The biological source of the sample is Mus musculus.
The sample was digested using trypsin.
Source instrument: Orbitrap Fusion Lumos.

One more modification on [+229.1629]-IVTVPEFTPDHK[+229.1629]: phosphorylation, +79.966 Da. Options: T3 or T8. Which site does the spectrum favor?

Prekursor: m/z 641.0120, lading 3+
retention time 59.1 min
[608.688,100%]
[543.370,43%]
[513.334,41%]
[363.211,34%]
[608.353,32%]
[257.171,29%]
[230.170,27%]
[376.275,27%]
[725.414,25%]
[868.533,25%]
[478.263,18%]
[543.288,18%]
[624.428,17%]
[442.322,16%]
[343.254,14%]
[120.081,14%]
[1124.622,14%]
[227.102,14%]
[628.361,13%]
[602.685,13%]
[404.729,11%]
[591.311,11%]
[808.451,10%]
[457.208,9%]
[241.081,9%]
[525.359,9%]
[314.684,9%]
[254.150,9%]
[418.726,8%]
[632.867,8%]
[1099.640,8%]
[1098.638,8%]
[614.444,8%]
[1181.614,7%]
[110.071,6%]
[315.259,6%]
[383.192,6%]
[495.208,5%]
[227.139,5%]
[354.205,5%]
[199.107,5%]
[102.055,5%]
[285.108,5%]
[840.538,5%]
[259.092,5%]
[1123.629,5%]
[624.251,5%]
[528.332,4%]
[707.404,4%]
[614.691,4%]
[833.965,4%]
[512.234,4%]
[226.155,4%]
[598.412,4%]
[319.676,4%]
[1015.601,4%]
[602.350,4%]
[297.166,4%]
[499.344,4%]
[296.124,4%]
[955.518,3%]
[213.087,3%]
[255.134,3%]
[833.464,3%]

A modification at T8 accounts for b3 at 543.370, b6 at 868.533 and b7 at 1015.601, whereas one at T3 does not. site: T8 | peptide: [+229.1629]-IVTVPEFT[+79.9663]PDHK[+229.1629].

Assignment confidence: high
Explained peaks: y1 376.275; y2 513.334; y2++ 257.171; y3 628.361; y3++ 314.684; y4 725.414; y4++ 363.211; b1 343.254; b2 442.322; b3 543.370; b6 868.533; b7 1015.601; y4-H2O 707.404; y4-H2O++ 354.205; y5-H3PO4 808.451; y5-H3PO4++ 404.729; y6-H3PO4 955.518; y6-H3PO4++ 478.263; y8-H3PO4 1181.614; y8-H3PO4++ 591.311; b3-H2O 525.359; b4-H2O 624.428; b8-H3PO4 1098.638; a1 315.259; a6 840.538; parent-H3PO4+++ 608.353; PE-CO internal 199.107; PD internal 213.087; PE internal 227.102; imm(E) 102.055; imm(H) 110.071; imm(F) 120.081; cleaved tag 230.170; b8-H3PO4 M+1 1099.640